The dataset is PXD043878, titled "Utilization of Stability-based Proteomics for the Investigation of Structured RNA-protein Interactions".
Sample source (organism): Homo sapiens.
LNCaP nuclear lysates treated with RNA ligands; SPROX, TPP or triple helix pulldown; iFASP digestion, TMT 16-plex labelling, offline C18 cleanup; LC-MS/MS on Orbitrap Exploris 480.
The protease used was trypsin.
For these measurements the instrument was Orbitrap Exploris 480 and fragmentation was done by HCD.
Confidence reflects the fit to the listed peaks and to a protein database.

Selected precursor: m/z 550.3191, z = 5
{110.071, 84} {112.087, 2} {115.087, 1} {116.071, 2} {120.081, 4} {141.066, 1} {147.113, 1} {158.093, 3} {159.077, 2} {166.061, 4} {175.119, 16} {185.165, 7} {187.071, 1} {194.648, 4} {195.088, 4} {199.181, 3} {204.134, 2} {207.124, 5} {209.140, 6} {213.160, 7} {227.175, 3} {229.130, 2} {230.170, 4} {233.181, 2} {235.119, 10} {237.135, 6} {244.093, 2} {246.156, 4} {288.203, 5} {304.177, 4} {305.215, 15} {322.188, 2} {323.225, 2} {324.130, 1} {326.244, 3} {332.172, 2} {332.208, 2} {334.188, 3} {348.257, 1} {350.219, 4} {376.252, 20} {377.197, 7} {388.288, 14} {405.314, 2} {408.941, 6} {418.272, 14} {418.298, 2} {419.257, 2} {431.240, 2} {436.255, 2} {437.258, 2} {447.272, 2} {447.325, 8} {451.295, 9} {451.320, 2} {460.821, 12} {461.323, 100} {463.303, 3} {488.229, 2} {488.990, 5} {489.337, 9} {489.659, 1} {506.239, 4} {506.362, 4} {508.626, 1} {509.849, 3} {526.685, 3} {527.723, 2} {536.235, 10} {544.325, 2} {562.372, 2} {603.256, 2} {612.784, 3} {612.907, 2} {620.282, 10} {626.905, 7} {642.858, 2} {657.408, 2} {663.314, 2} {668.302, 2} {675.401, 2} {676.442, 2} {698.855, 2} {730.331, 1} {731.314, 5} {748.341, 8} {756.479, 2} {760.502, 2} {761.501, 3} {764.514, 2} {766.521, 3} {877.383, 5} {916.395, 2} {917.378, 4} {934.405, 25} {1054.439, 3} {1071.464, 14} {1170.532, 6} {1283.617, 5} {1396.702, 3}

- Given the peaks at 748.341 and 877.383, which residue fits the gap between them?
  Spacing 129.042 -> glutamate (E), residue mass 129.043.

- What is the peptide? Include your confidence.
  (+304.21)-ALK(+304.21)PPHVILVHGEQNEMAR
Confidence: 99%

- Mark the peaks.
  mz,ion
110.071,imm. H
112.087,imm. R-NH3
158.093,y1-NH3
159.077,int(GE-CO)
175.119,y1
185.165,int(VI-CO)
187.071,int(GE)
195.088,int(HG)
199.181,int(IL-CO)
207.124,int(PH-CO)
209.140,int(HV-CO)
213.160,int(VI)
227.175,int(IL)
229.130,y2-NH3
235.119,int(PH)
237.135,int(HV)
244.093,int(NE)
246.156,y2
305.215,whole tag
324.130,int(HGE)
326.244,int(VIL)
332.172,int(PPH)
334.188,int(PHV)
348.257,a1
350.219,int(HVI)
376.252,b1
377.197,y3
418.272,b6+++
431.240,int(PPHV)
447.272,int(PHVI)
451.295,b7+++
461.323,b3++
463.303,int(HVIL)
488.229,y4-H2O
488.990,b8+++
489.337,b2
506.239,y4
509.849,b4++
526.685,b9+++
527.723,y9-NH3++
536.235,y9++
544.325,int(PPHVI)
603.256,y5-NH3
620.282,y5
626.905,b6++
657.408,int(PPHVIL)
676.442,b7++
698.855,y12++
730.331,y6-H2O
731.314,y6-NH3
748.341,y6
877.383,y7
916.395,y8-H2O
917.378,y8-NH3
934.405,y8
1054.439,y9-NH3
1071.464,y9
1170.532,y10
1283.617,y11
1396.702,y12

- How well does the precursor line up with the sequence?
  The error is +1.1 ppm, given a calculated m/z of 550.3185.

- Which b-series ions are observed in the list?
  b1, b2, b3, b4, b6, b7, b8 and b9.